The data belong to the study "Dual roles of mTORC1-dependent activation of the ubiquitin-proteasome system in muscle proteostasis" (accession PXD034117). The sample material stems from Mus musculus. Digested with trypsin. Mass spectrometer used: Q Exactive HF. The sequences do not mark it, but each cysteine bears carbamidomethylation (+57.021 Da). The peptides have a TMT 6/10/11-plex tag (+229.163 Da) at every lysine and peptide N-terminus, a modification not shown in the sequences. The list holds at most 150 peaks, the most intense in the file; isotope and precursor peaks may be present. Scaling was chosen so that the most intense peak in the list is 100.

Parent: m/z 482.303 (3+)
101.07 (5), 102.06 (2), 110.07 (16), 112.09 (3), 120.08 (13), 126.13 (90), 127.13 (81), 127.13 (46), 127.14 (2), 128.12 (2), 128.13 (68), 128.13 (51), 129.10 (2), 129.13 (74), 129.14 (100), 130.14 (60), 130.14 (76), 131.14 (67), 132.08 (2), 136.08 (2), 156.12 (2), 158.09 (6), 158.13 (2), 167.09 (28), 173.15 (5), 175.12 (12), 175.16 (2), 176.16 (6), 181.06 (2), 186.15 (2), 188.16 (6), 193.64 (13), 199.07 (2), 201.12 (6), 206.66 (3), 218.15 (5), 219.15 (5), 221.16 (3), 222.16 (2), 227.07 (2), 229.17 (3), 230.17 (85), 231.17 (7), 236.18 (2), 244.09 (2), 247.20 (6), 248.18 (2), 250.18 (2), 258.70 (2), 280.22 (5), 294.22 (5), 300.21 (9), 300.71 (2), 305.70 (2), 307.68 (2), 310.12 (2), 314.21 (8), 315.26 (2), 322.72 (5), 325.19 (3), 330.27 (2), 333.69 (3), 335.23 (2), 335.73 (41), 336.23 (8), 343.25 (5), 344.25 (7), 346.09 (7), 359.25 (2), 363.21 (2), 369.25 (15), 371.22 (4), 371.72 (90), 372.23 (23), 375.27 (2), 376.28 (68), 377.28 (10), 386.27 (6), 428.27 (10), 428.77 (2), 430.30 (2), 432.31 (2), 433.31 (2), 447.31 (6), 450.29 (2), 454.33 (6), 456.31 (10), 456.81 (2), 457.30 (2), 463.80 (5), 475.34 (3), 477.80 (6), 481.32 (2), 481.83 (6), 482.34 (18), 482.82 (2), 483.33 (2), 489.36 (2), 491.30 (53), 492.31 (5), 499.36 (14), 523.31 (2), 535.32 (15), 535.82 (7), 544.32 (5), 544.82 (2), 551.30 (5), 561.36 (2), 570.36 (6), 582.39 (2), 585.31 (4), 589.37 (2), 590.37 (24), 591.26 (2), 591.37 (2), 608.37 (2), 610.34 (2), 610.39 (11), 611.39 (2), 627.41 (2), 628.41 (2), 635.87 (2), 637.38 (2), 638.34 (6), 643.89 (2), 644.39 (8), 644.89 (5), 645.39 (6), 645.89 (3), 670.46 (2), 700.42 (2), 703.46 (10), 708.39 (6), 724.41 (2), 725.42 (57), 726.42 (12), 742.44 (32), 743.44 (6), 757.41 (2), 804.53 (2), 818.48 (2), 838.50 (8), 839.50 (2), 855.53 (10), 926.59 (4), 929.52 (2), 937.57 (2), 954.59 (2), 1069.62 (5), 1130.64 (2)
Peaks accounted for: y1 +K 376.28, y2 +D 491.30, y3 +V 590.37, y4 +I 703.46, y5 +D 818.48, b1 +R 386.27, b1^2+ 193.64, b2 +L 499.36, b2^2+ 250.18, b4 +GA 627.41, b4^2+ 314.21, b5 +D 742.44, b5^2+ 371.72, b6 +I 855.53, b6^2+ 428.27, b7 +V 954.59, b7^2+ 477.80, b8 +D 1069.62, b8^2+ 535.32, y1-17 359.25, y7-17 929.52, b4-17 610.39, b4-17^2+ 305.70, b5-17 725.42, b5-17^2+ 363.21, b6-17 838.50, b7-17 937.57, a7 926.59, GAD internal 244.09, immonium R-17 112.09, intact tag 230.17, reporter 126.13, reporter 127.13, reporter 127.13, reporter 127.14, reporter 128.12, reporter 128.13, reporter 128.13, reporter 129.13, reporter 129.14, reporter 130.14, reporter 130.14, reporter 131.14, intact tag isotope 231.17, b5^2+ isotope 372.23, y1 isotope 377.28, b6^2+ isotope 428.77, y2 isotope 492.31, b8^2+ isotope 535.82, y3 isotope 591.37, b4-17 isotope 611.39, b5-17 isotope 726.42, b5 isotope 743.44, b6-17 isotope 839.50
Sequence: RLGADIVDK
Estimated probability: 75%
Close rivals: none of these - 25%
Measured neutral mass: 1443.887 Da